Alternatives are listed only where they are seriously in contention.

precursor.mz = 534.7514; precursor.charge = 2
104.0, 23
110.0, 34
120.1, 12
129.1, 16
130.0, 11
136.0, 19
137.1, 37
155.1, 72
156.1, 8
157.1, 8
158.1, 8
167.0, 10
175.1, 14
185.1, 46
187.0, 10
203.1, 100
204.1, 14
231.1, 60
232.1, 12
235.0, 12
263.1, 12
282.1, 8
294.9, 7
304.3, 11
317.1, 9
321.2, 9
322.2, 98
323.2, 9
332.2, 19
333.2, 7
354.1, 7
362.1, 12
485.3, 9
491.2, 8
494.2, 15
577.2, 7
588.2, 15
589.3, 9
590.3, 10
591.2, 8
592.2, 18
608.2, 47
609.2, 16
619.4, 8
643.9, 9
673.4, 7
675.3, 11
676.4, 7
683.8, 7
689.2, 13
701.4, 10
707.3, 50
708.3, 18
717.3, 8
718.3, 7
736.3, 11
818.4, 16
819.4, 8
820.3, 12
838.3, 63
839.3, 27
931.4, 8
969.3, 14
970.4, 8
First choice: VMMVNGDHR(+10) (prob. 99%)
Formula: C36[13C]6H71N11[15N]4O13S2
Explained intensity: 56%
Cleavages seen: 7 of 8
Neutral mass: 1067.488 Da
Order not shown by the fragments: G6-D7
Ion assignments: 104.0 = imm. M, 110.0 = imm. H, 167.0 = y1-H2O, 185.1 = y1, 203.1 = a2, 231.1 = b2, 322.2 = y2, 354.1 = y6++, 362.1 = b3, 485.3 = y8++, 494.2 = y4, 590.3 = y5-H2O, 608.2 = y5, 609.2 = y5 M+1, 707.3 = y6, 708.3 = y6 M+1, 820.3 = y7-H2O, 838.3 = y7, 839.3 = y7 M+1, 969.3 = y8, 970.4 = y8 M+1

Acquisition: The sample was prepared from Homo sapiens. Note that the instrument was Orbitrap Fusion. MS2 resolution: low (0.5 m/z tolerance).